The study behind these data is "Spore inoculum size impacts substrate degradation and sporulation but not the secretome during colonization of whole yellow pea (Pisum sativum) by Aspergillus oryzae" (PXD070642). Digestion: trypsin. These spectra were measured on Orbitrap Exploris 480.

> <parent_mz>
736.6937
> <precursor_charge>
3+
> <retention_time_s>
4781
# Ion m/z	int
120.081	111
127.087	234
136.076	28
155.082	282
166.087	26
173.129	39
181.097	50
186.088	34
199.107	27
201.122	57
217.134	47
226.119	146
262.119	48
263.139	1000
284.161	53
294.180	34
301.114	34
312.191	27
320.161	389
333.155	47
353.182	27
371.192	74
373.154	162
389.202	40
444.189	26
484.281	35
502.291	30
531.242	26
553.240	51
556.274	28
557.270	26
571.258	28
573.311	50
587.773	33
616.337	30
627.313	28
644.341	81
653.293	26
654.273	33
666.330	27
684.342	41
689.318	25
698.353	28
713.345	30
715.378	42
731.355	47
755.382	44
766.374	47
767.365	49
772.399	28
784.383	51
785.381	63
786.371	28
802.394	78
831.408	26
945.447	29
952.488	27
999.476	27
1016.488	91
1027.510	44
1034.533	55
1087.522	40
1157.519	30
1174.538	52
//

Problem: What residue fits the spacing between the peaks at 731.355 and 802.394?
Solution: A residue mass of 71.037, that of alanine (A), matches the observed gap of 71.039.

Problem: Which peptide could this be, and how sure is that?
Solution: LSTSLNDAPQM[Oxidation]PTLFNAAGPF, secure, 99%

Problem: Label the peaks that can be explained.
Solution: [(120.081, "immonium F"), (127.087, "internal-GP-CO"), (155.082, "internal-GP"), (166.087, "y1"), (173.129, "a2"), (181.097, "internal-PT-H2O"), (186.088, "internal-NA"), (199.107, "internal-PT"), (201.122, "b2"), (226.119, "internal-PQ"), (262.119, "internal-FN"), (263.139, "y2"), (284.161, "b3-H2O"), (294.180, "internal-PTL-H2O"), (301.114, "internal-NDA"), (312.191, "internal-PTL"), (320.161, "y3"), (333.155, "internal-FNA"), (371.192, "b4-H2O"), (373.154, "internal-PQM[Oxidation]"), (389.202, "b4"), (444.189, "internal-APQM[Oxidation]"), (484.281, "b5-H2O"), (502.291, "b5"), (571.258, "internal-PQM[Oxidation]PT"), (616.337, "b6"), (644.341, "internal-PTLFNA"), (684.342, "internal-PQM[Oxidation]PTL"), (713.345, "b7-H2O"), (731.355, "b7"), (784.383, "b8-H2O"), (785.381, "b8-NH3"), (802.394, "b8"), (1027.510, "b10"), (1034.533, "y10"), (1157.519, "b11-NH3"), (1174.538, "b11")]

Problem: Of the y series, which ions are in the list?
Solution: y1, y2, y3 and y10.